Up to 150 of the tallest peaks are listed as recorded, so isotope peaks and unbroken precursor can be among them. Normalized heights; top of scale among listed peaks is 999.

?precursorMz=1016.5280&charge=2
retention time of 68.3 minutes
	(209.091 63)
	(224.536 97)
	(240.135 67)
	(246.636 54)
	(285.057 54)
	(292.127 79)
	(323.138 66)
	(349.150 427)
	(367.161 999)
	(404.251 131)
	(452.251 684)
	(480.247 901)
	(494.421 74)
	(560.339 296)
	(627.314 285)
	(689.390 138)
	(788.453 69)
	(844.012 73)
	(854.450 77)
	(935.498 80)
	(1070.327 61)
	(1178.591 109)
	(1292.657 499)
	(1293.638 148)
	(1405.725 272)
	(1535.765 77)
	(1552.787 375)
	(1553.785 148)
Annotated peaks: 367.161 = b4 | 480.247 = b5 | 452.251 = a5 | 1292.657 = y11 | 349.150 = b4-H2O | 1552.787 = y13 | 560.339 = y5 | 627.314 = b6 | 1405.725 = y12 | 1553.785 = y13 M+1 | 689.390 = y6 | 404.251 = y3 | 1178.591 = y10 | 292.127 = b3-H2O | 1535.765 = y13-NH3 | 854.450 = b8 | 788.453 = y7 | 209.091 = b2
Best match: (pyro)-QPTGLFINNEFVEGVEKK
Chance of being right: 99%
Mods: cyclisation to pyroglutamate on the N-terminus
Elemental formula: C93H142N22O29
Calculated monoisotopic mass: 2031.0313 Da
Share of listed intensity explained: 88%
Bond coverage: 10 of 17
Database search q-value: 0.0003
Taxon: Sordaria macrospora
Precursor neutral mass: 2031.041 Da
Order taken from the database: Q1-P2, T3-G4, N9-F11, G14-V15, E16-K18

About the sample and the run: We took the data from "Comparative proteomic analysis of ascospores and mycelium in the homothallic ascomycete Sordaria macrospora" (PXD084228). Sample species: Sordaria macrospora. Sample conditions: genotype: wild type; medium: SWG medium. Digestion: trypsin. Spectra were acquired by HCD fragmentation; the instrument was Q Exactive HF.